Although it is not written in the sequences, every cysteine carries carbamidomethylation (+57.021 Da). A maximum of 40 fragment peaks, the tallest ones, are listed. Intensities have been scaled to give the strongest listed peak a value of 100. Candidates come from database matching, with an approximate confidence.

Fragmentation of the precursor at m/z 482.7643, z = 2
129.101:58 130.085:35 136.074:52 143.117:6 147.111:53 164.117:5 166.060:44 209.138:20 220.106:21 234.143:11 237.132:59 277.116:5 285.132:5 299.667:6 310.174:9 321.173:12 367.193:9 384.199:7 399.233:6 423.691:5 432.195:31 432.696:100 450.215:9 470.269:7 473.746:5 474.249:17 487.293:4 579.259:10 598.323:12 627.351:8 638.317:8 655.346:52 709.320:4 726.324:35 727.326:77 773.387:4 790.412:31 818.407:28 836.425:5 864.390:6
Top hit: RLEAQGYK
Certainty: high, 99%
Precursor error: +0.3 ppm
Backbone bonds with an ion: 5 of 7
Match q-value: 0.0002
Protein's organism: Homo sapiens
Measured neutral mass: 963.514 Da
Residues the ladder does not order: R1-E3
What each peak is:
ion	m/z
y1-18	129.101
y1-17	130.085
Imm-Y	136.074
y1	147.111
b5^2	299.667
y2	310.174
y3	367.193
b3	399.233
b4	470.269
p-17^2	474.249
b5	598.323
a6	627.351
b6-17	638.317
b6	655.346
y7-18	790.412
b7	818.407
Further peaks fit a co-eluting peptide: VHFEESSK (2+, m/z 481.73): y2 234.143, b2 237.132, y3 321.173, b3 384.199, y4 450.215, y5 579.259, y6 726.324

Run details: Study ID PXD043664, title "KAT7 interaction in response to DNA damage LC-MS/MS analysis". In terms of species, the sample is from Homo sapiens. Recorded for this sample: strain: HCT116; material: cells, KAT7 immunoprecipitate; extract: anti-KAT7 immunoprecipitation. enzyme=trypsin. For these measurements the instrument was Orbitrap Exploris 480 and fragmentation was done by HCD.